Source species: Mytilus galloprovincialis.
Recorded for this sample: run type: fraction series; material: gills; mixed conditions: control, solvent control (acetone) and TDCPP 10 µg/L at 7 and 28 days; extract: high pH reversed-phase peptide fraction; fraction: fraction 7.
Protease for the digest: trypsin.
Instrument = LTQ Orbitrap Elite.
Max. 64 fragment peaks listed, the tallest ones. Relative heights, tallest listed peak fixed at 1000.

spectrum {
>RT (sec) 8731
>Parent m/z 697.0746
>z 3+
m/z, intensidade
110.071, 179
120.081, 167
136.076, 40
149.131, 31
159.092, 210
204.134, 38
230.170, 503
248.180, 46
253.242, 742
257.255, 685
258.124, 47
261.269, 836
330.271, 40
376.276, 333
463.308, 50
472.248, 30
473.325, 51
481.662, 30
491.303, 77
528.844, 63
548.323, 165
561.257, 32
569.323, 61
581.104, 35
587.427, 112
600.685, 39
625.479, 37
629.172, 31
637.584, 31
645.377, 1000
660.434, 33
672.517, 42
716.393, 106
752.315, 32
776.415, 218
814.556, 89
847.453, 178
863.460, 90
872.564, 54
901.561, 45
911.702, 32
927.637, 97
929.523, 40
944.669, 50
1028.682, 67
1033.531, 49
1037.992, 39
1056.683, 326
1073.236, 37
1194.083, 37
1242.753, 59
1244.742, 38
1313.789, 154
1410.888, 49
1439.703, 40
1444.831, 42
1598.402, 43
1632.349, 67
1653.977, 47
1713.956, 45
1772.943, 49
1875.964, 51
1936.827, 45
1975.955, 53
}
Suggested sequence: [TMT6plex]-K[TMT6plex]LNLEWAMPGDK[TMT6plex] (confidence 99%)
Mass error: +0.5 ppm; Share of listed intensity explained: 46%; Bonds covered: 10 of 11; From protein: DUF1330 domain-containing protein (MGAL_10B028716, A0A8B6EC95); Location: 19-30
Labelled peaks:
* 159.092 = imm. W
* 230.170 = intact tag
* 376.276 = y1
* 491.303 = y2
* 528.844 = b5 2+
* 548.323 = y3
* 587.427 = b1
* 645.377 = y4
* 672.517 = a2
* 776.415 = y5
* 814.556 = b3
* 847.453 = y6
* 927.637 = b4
* 1028.682 = a5
* 1033.531 = y7
* 1056.683 = b5
* 1242.753 = b6
* 1313.789 = b7
* 1444.831 = b8